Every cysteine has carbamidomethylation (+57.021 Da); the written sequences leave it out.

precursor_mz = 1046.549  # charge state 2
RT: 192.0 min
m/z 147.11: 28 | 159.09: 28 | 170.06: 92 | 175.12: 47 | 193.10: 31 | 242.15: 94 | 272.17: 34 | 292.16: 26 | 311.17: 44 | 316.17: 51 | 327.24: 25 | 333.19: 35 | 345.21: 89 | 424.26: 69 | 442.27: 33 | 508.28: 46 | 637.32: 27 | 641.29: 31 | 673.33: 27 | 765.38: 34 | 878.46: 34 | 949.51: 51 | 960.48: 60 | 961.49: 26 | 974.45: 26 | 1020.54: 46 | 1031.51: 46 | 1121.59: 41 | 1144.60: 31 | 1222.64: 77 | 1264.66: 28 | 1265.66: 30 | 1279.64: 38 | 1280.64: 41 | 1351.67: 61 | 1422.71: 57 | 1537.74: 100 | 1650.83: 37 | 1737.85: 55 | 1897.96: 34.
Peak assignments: 147.11 = y1 | 242.15 = b3 | 345.21 = y3 | 424.26 = b5-H2O | 442.27 = b5 | 508.28 = y4 | 637.32 = y5 | 765.38 = y6 | 878.46 = y7 | 949.51 = y8 | 1020.54 = y9 | 1121.59 = y10 | 1222.64 = y11 | 1351.67 = y12 | 1422.71 = y13 | 1537.74 = y14 | 1650.83 = y15 | 1737.85 = y16
Peptide matches:
#1 AGLLSLDAETTAALQEYPTK [99%]
Calculated monoisotopic mass: 2091.0736 Da
Cleavages seen: 16 of 19
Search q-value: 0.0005
Precursor neutral mass: 2091.083 Da

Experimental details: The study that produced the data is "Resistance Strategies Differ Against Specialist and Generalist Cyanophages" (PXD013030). Sample conditions: organism: Synechococcus; treatment: cyanophage infection. Protein cleavage by trypsin. Instrument: Q Exactive, HCD.